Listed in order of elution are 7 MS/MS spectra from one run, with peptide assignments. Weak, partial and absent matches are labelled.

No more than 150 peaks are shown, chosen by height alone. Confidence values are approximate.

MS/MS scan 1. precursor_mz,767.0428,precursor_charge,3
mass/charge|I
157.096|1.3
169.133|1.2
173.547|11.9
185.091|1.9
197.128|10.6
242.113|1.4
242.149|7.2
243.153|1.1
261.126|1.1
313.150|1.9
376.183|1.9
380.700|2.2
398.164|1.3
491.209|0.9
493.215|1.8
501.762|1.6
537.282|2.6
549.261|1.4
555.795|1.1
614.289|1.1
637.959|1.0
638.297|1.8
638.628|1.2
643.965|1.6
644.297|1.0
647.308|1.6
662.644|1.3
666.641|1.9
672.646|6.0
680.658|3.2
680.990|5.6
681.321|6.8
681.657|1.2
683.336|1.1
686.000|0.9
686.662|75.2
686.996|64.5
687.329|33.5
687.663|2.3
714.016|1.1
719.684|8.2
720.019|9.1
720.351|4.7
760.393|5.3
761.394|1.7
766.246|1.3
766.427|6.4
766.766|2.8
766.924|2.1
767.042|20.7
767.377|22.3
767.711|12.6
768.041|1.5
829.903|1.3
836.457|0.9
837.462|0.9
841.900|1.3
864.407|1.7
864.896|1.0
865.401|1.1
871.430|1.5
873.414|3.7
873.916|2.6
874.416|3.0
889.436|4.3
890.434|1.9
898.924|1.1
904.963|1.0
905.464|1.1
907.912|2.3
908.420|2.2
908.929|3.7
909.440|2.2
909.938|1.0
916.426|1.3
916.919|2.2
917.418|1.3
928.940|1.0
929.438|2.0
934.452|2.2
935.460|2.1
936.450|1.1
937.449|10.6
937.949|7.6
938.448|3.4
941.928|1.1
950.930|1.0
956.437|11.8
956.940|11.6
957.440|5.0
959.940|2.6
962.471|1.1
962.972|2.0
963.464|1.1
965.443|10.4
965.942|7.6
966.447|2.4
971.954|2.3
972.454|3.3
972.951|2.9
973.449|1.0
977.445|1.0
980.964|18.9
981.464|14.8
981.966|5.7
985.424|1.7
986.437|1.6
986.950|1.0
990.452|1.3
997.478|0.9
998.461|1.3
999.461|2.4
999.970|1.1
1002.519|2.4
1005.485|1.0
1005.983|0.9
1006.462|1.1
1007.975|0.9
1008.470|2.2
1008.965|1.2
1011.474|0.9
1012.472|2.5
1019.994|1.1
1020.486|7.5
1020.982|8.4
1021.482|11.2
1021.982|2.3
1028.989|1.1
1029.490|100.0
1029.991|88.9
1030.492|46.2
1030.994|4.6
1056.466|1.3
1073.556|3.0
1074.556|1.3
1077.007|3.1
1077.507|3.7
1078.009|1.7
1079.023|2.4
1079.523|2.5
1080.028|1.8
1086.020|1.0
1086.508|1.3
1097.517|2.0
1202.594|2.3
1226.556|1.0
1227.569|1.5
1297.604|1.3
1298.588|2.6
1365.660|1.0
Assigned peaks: none
Candidate: not identified

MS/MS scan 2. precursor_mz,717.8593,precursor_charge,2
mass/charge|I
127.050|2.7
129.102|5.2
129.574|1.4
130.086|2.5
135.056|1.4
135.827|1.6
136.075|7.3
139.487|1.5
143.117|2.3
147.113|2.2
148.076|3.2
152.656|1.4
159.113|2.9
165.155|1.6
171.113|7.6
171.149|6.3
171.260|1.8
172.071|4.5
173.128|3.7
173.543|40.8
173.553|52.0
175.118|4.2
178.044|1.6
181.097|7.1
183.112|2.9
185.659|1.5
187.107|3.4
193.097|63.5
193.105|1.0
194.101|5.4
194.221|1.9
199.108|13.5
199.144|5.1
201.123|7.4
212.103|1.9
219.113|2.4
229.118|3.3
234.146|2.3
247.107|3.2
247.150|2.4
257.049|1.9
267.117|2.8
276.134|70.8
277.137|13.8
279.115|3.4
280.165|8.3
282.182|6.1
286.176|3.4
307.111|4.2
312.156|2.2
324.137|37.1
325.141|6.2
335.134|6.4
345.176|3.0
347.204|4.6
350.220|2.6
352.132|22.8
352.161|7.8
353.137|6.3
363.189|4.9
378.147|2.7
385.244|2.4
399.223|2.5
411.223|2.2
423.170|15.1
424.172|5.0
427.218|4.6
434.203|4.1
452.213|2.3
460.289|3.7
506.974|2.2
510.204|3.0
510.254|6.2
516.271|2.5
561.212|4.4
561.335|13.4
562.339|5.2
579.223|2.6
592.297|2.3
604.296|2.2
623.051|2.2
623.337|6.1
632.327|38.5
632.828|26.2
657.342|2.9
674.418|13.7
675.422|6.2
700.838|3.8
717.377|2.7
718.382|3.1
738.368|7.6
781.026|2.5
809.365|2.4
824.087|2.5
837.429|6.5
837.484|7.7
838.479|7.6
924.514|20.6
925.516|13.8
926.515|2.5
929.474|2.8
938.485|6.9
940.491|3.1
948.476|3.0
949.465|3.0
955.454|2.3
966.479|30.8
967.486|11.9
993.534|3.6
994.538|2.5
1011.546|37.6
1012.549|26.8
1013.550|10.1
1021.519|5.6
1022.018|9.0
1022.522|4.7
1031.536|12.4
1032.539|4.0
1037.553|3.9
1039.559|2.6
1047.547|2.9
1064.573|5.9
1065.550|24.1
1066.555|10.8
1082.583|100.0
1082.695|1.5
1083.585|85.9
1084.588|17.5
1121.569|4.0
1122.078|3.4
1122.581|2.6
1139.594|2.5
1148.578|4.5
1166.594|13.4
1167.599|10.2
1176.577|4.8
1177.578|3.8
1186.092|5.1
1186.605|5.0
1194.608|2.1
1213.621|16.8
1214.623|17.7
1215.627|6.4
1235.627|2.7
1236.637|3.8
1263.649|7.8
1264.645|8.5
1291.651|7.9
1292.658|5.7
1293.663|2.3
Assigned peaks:
mz,ion
147.113,y1
510.254,y4
623.337,y5
738.368,y6
837.429,y7
966.479,y8
1065.550,y9
1166.594,y10
1263.649,y11
632.327,y11²⁺
172.071,b2
129.102,y1-H2O
130.086,y1-NH3
201.123,y2-NH3
948.476,y8-H2O
1047.547,y9-H2O
1148.578,y10-H2O
352.161,b4-H2O
452.213,b5-NH3
136.075,imm. Y
632.828,y11²⁺ M+1
967.486,y8 M+1
1066.555,y9 M+1
1167.599,y10 M+1
1264.645,y11 M+1
Candidate: GNPTVEVDLYT(+27.99)AK
ID confidence: 85%
Matched intensity: 19%

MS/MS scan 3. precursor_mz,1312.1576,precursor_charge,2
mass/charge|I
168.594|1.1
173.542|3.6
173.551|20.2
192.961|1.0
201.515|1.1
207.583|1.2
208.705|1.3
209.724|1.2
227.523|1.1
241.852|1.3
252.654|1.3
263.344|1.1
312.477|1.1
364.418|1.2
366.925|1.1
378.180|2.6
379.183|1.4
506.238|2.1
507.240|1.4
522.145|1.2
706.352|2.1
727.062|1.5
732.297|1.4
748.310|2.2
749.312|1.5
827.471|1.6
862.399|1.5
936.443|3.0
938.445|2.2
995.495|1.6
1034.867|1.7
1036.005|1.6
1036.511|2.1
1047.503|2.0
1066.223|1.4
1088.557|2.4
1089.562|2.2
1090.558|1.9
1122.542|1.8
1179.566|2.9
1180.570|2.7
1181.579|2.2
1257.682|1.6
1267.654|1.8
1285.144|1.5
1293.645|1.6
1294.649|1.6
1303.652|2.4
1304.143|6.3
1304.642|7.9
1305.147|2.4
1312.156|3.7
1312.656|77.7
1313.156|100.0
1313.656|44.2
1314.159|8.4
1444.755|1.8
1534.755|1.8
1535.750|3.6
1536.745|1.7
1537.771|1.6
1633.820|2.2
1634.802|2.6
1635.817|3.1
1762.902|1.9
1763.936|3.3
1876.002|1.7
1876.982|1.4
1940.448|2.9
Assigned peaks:
mz,ion
378.180,y3
506.238,y4
706.352,y6
936.443,y8
1122.542,y10
1179.566,y11
1534.755,y14
1633.820,y15
522.145,b4
748.310,b6
1088.557,b9
379.183,y3 M+1
507.240,y4 M+1
749.312,b6 M+1
1089.562,b9 M+1
1090.558,b9 M+2
1180.570,y11 M+1
1181.579,y11 M+2
1535.750,y14 M+1
1536.745,y14 M+2
Candidate: SC(+57.02)NC(+57.02)LLLKVNQIGSVTESLQAC(+57.02)K via the M+1 peak
ID confidence: 80%

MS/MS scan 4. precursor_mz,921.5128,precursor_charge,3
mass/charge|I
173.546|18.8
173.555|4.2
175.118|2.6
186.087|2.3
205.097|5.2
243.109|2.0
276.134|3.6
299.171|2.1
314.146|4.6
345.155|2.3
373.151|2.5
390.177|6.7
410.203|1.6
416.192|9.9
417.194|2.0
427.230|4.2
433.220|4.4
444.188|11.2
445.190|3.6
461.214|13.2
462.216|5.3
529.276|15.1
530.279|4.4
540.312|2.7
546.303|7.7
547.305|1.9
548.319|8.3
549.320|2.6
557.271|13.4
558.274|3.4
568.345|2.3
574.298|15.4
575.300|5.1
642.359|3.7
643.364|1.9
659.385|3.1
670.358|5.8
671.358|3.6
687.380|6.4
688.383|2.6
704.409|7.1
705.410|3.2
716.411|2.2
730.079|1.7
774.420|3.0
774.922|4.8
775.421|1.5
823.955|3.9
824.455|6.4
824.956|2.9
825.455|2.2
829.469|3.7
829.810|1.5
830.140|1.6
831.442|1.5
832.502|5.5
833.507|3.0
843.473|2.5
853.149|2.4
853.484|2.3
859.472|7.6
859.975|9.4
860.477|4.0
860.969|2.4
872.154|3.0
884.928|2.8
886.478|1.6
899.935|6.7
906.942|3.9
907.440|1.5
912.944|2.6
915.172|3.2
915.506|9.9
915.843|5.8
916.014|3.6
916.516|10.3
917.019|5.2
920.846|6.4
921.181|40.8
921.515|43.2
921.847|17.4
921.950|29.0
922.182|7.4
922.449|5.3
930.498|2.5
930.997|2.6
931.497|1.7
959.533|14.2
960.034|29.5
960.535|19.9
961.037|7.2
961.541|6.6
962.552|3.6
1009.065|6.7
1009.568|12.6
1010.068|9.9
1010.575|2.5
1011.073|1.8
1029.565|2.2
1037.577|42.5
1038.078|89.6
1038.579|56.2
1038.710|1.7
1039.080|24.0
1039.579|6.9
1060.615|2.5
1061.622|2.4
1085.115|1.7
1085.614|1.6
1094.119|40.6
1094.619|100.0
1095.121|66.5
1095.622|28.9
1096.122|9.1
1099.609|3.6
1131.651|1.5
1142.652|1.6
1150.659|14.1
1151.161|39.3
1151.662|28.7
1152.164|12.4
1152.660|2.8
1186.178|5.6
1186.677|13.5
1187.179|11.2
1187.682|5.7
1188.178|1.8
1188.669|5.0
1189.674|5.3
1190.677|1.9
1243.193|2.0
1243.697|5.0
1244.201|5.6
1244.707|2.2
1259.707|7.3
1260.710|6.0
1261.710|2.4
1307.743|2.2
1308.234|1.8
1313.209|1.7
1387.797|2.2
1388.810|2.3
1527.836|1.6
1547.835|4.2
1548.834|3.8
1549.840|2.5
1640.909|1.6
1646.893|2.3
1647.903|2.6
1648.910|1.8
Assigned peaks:
mz,ion
175.118,y1
548.319,y4
704.409,y6
832.502,y7
1060.615,y9
1131.651,y10
1188.669,y11
1259.707,y12
1387.797,y13
1547.835,y14
774.420,y14²⁺
1646.893,y15
823.955,y15²⁺
859.472,y16²⁺
959.533,y18²⁺
1009.065,y19²⁺
1037.577,y20²⁺
1094.119,y21²⁺
1150.659,y22²⁺
1186.178,y23²⁺
1243.193,y24²⁺
205.097,b2
276.134,b3
390.177,b4
461.214,b5
574.298,b6
687.380,b7
843.473,b9
930.498,b10
1085.115,y21-H2O²⁺
373.151,b4-NH3
444.188,b5-NH3
557.271,b6-NH3
670.358,b7-NH3
433.220,a5
546.303,a6
659.385,a7
915.172,precursor-NH3³⁺
920.846,precursor³⁺
243.109,internal GAN
299.171,internal NAI
314.146,internal GANA
417.194,internal C(+57.02)KAG
445.190,b5-NH3 M+1
462.216,b5 M+1
547.305,a6 M+1
549.320,y4 M+1
558.274,b6-NH3 M+1
575.300,b6 M+1
671.358,b7-NH3 M+1
688.383,b7 M+1
705.410,y6 M+1
774.922,y14²⁺ M+1
775.421,y14²⁺ M+2
824.455,y15²⁺ M+1
824.956,y15²⁺ M+2
825.455,y15²⁺ M+3
833.507,y7 M+1
859.975,y16²⁺ M+1
860.477,y16²⁺ M+2
915.506,precursor-NH3³⁺ M+1
915.843,precursor-NH3³⁺ M+2
921.181,precursor³⁺ M+1
921.515,precursor³⁺ M+2
921.847,precursor³⁺ M+3
931.497,b10 M+1
960.034,y18²⁺ M+1
960.535,y18²⁺ M+2
961.037,y18²⁺ M+3
1009.568,y19²⁺ M+1
1010.068,y19²⁺ M+2
1010.575,y19²⁺ M+3
1038.078,y20²⁺ M+1
1038.579,y20²⁺ M+2
1039.080,y20²⁺ M+3
1061.622,y9 M+1
1085.614,y21-H2O²⁺ M+1
1094.619,y21²⁺ M+1
1095.121,y21²⁺ M+2
1095.622,y21²⁺ M+3
1151.161,y22²⁺ M+1
1151.662,y22²⁺ M+2
1152.164,y22²⁺ M+3
1186.677,y23²⁺ M+1
1187.179,y23²⁺ M+2
1187.682,y23²⁺ M+3
1189.674,y11 M+1
1190.677,y11 M+2
1243.697,y24²⁺ M+1
1244.201,y24²⁺ M+2
1244.707,y24²⁺ M+3
1260.710,y12 M+1
1261.710,y12 M+2
1388.810,y13 M+1
1548.834,y14 M+1
1549.840,y14 M+2
1647.903,y15 M+1
1648.910,y15 M+2
Candidate: FGANAILGVSLAVC(+57.02)KAGAVEKGVPLYR via the M+2 peak
ID confidence: 99%
Matched intensity: 83%

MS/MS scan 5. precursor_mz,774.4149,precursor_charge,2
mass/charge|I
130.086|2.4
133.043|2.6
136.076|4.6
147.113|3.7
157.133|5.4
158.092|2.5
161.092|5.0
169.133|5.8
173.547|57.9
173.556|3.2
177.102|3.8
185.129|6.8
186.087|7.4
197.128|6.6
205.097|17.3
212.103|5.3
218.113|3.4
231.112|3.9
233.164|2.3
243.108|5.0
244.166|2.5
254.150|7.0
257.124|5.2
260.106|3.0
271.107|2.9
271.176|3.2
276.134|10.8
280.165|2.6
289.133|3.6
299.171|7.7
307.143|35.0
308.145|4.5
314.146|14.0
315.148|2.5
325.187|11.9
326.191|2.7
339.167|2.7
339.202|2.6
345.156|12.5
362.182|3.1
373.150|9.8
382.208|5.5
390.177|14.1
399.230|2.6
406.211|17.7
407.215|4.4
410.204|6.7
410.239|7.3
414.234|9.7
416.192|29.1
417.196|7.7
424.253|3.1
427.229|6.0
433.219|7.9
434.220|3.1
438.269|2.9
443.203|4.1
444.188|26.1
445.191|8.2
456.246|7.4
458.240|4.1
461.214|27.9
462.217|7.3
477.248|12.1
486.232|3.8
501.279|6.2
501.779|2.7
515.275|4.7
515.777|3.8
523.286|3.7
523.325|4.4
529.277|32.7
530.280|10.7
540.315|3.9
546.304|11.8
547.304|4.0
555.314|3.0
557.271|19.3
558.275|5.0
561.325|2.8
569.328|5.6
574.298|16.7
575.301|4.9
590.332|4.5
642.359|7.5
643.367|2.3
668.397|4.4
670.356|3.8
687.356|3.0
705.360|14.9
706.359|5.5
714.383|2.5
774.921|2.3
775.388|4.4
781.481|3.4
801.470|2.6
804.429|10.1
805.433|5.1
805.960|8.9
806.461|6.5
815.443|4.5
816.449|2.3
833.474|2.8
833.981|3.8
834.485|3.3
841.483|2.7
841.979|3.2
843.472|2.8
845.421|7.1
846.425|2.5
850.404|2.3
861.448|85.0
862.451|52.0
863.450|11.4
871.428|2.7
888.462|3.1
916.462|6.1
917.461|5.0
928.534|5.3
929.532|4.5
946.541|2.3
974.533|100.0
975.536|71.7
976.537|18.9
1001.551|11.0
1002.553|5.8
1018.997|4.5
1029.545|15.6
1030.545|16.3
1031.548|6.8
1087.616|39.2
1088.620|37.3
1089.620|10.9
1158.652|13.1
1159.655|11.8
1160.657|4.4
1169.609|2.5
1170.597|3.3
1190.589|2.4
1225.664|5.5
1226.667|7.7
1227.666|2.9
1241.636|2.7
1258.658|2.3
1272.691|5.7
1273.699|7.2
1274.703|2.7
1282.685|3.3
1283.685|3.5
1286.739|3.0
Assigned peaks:
mz,ion
147.113,y1
307.143,y2
406.211,y3
477.248,y4
590.332,y5
705.360,y6
804.429,y7
861.448,y8
974.533,y9
1087.616,y10
1158.652,y11
1272.691,y12
205.097,b2
276.134,b3
390.177,b4
461.214,b5
574.298,b6
843.472,b9
130.086,y1-NH3
289.133,y2-H2O
373.150,b4-NH3
443.203,b5-H2O
444.188,b5-NH3
557.271,b6-NH3
670.356,b7-NH3
177.102,a2
362.182,a4
433.219,a5
546.304,a6
157.133,internal AI-CO
158.092,internal AN-CO
185.129,internal AI
186.087,internal AN
243.108,internal GAN
257.124,internal ANA
260.106,internal VC(+57.02)
299.171,internal NAI
314.146,internal GANA
133.043,imm. C(cam)
308.145,y2 M+1
315.148,internal GANA M+1
407.215,y3 M+1
434.220,a5 M+1
445.191,b5-NH3 M+1
462.217,b5 M+1
547.304,a6 M+1
558.275,b6-NH3 M+1
575.301,b6 M+1
706.359,y6 M+1
805.433,y7 M+1
862.451,y8 M+1
863.450,y8 M+2
975.536,y9 M+1
976.537,y9 M+2
1088.620,y10 M+1
1089.620,y10 M+2
1159.655,y11 M+1
1160.657,y11 M+2
1273.699,y12 M+1
1274.703,y12 M+2
Candidate: FGANAILGVS(+27.99)LAVC(+57.02)K
ID confidence: 90%
Matched intensity: 62%

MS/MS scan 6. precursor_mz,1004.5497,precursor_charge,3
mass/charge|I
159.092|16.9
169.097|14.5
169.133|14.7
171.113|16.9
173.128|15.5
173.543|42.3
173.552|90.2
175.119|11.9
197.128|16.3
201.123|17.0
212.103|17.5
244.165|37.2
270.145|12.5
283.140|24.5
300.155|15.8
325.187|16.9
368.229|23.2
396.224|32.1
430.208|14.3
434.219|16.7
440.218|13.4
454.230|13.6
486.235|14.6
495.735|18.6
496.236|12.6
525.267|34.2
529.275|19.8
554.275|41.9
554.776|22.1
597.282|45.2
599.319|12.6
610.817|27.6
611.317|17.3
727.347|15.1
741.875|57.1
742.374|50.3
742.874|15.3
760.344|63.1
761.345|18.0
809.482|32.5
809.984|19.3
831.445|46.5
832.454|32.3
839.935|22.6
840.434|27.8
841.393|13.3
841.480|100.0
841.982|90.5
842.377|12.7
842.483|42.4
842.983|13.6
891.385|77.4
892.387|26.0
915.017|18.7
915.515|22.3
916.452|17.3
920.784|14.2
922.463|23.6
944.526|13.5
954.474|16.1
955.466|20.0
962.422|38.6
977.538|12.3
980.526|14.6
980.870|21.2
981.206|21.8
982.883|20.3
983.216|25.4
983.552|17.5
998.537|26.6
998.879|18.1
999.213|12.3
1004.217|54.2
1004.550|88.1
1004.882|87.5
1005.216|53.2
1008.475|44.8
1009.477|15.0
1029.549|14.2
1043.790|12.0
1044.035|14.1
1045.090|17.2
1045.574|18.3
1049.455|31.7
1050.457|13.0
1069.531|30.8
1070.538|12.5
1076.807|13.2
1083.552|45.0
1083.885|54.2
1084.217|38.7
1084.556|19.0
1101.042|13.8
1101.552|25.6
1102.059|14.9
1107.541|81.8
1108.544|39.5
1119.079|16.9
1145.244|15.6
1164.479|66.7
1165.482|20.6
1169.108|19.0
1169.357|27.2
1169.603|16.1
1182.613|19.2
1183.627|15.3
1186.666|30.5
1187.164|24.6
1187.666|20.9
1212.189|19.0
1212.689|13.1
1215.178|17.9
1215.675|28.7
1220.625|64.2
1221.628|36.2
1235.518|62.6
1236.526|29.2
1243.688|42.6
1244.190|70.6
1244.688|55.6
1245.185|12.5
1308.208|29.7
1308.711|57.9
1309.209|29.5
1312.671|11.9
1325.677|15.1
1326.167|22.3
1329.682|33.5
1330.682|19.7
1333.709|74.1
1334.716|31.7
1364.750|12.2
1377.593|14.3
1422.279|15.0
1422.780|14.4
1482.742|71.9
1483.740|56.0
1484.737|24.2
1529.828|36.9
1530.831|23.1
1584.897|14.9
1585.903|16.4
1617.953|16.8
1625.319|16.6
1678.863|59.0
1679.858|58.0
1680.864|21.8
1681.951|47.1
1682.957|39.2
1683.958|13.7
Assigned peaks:
mz,ion
244.165,y2
1584.897,y14
1681.951,y15
841.480,y15²⁺
915.017,y16²⁺
1045.090,y18²⁺
1186.666,y21²⁺
1215.178,y22²⁺
1243.688,y23²⁺
1308.208,y24²⁺
1364.750,y25²⁺
169.097,b2
283.140,b3
396.224,b4
525.267,b5
922.463,b10
1069.531,b11
1182.613,b12
1329.682,b13
1333.709,b25²⁺
1617.953,y15-CH4SO
809.482,y15-CH4SO²⁺
368.229,a4
982.883,precursor-CH4SO³⁺
998.537,precursor-NH3³⁺
1004.217,precursor³⁺
212.103,internal GGP
300.155,internal LEG
325.187,internal PNL
454.230,internal PNLE
809.984,y15-CH4SO²⁺ M+1
841.982,y15²⁺ M+1
842.483,y15²⁺ M+2
842.983,y15²⁺ M+3
915.515,y16²⁺ M+1
983.216,precursor-CH4SO³⁺ M+1
983.552,precursor-CH4SO³⁺ M+2
998.879,precursor-NH3³⁺ M+1
999.213,precursor-NH3³⁺ M+2
1004.550,precursor³⁺ M+1
1004.882,precursor³⁺ M+2
1005.216,precursor³⁺ M+3
1070.538,b11 M+1
1183.627,b12 M+1
1187.164,y21²⁺ M+1
1187.666,y21²⁺ M+2
1215.675,y22²⁺ M+1
1244.190,y23²⁺ M+1
1244.688,y23²⁺ M+2
1245.185,y23²⁺ M+3
1308.711,y24²⁺ M+1
1309.209,y24²⁺ M+2
1330.682,b13 M+1
1585.903,y14 M+1
1682.957,y15 M+1
1683.958,y15 M+2
Candidate: APNLEGGPSVFIFPPNIKDVLM(+15.99)ISLTPK via the M+1 peak
ID confidence: 90%
Matched intensity: 41%

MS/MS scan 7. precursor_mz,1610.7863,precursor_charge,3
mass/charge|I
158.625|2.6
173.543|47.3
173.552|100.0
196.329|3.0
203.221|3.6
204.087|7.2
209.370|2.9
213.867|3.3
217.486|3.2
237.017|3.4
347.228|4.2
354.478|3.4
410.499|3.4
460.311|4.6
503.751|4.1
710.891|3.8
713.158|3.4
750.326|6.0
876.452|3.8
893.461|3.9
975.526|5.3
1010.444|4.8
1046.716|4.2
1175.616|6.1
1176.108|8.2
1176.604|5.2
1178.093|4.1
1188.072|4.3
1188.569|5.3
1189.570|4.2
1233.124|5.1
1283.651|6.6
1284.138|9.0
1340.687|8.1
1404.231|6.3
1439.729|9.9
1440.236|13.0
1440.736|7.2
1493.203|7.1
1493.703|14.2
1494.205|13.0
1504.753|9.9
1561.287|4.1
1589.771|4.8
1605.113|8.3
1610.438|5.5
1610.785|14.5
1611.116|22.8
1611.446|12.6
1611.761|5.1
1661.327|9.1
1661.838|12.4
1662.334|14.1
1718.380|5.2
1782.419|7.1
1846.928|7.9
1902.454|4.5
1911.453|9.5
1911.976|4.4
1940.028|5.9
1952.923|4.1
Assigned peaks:
mz,ion
347.228,y3
460.311,y4
1175.616,y19²⁺
1233.124,y20²⁺
1283.651,y21²⁺
1404.231,y23²⁺
1439.729,y24²⁺
1661.327,y28²⁺
750.326,b6
1010.444,b8
1176.108,y19²⁺ M+1
1176.604,y19²⁺ M+2
1440.236,y24²⁺ M+1
1440.736,y24²⁺ M+2
1661.838,y28²⁺ M+1
1662.334,y28²⁺ M+2
Candidate: YC(+57.02)GQLQM(+15.99)IQEQISNLEAQITDVRQEIEC(+57.02)QNQEYSLLLSIK via the M+1 peak
ID confidence: 70%
Lower-ranked matches: YC(+57.02)GQLQM(+15.99)IQEQISN(+0.98)LEAQITDVRQEIEC(+57.02)QNQEYSLLLSIK (10%)
A deamidated peptide is hard to tell from a heavier isotope of the unmodified one.

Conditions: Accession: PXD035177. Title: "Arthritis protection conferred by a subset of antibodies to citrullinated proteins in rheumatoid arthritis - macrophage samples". This sample is of Mus musculus origin. The sample: material: macrophage protein extract; treatment: LPS stimulation overnight; dose: 500 ng/ml LPS; extract: immunoprecipitation with biotinylated monoclonal antibody. Proteolytic enzyme: trypsin. Setup: Orbitrap Fusion Lumos, HCD.